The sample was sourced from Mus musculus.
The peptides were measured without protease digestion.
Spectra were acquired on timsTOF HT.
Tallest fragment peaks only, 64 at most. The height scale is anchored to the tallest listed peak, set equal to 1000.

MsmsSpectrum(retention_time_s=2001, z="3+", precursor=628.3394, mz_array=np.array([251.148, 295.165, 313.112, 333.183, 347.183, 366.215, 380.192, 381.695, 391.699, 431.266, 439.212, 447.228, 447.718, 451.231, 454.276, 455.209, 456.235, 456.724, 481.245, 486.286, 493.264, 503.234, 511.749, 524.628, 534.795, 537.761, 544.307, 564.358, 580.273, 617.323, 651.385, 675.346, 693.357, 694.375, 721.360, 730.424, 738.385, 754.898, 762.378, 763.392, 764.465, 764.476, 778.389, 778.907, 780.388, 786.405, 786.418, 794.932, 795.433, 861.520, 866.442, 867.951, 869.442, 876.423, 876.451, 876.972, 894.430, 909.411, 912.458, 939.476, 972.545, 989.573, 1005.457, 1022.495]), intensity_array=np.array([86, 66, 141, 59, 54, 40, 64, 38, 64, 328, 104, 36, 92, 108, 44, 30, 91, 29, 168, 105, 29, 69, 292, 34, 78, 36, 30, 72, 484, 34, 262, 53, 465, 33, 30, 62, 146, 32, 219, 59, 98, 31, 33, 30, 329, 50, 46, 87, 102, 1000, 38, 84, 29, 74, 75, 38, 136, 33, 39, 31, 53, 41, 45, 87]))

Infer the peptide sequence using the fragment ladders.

The precursor sits at m/z 628.3394 with charge 3+, so the neutral mass is 1881.996 Da.

Starting from water plus a proton (19.018), the y series reads from the C-terminus:
y2 295.165: +276.147 = perhaps L/I + Y (order unknown)
y4 564.358: +269.193 = perhaps L/I + R (order unknown)
y5 651.385: +87.027 = S
y6 764.465: +113.080 = L/I
y7 861.520: +97.055 = P
y8 989.573: +128.053 = Q
Gap from the last y ion to MH+: 893.43 = an unassigned stretch

Start at 1.007 (a proton) and follow the b series from the N-terminus:
b2 251.148: +250.141 = perhaps H + L/I (order unknown)
b3 380.192: +129.044 = E
b4 451.231: +71.039 = A
b5 580.273: +129.042 = E
b6 693.357: +113.084 = L/I
b7 780.388: +87.031 = S
b8 894.430: +114.042 = N
b9 1022.495: +128.065 = Q

Reading, N- to C-terminus: [gap 250.141]EAELSNQPLS[gap 269.193][gap 276.147] (unresolved stretches are given as masses). Each L may be isoleucine.

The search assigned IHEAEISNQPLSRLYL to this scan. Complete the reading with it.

250.141 Da is IH, whose residues add up to 250.143.
269.193 Da is RL, whose residues add up to 269.185.
276.147 Da is YL, whose residues add up to 276.147.
Peptide mass: 1881.995 Da (calculated).

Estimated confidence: 99%
Interpreted peaks:
- 295.165: y2
- 564.358: y4
- 651.385: y5
- 764.465: y6
- 861.520: y7
- 431.266: y7++
- 989.573: y8
- 251.148: b2
- 380.192: b3
- 451.231: b4
- 580.273: b5
- 693.357: b6
- 347.183: b6++
- 780.388: b7
- 894.430: b8
- 447.718: b8++
- 1022.495: b9
- 511.749: b9++
- 738.385: b13++
- 794.932: b14++
- 876.451: b15++
- 972.545: y8-NH3
- 486.286: y8-H2O++
- 675.346: b6-H2O
- 762.378: b7-H2O
- 381.695: b7-H2O++
- 876.423: b8-H2O
- 439.212: b8-NH3++
- 1005.457: b9-NH3
- 503.234: b9-NH3++
- 786.418: b14-NH3++
- 867.951: b15-NH3++
- 866.442: a8
- 454.276: internal PLSR
- 730.424: internal PLSRLY
- 795.433: b14++ M+1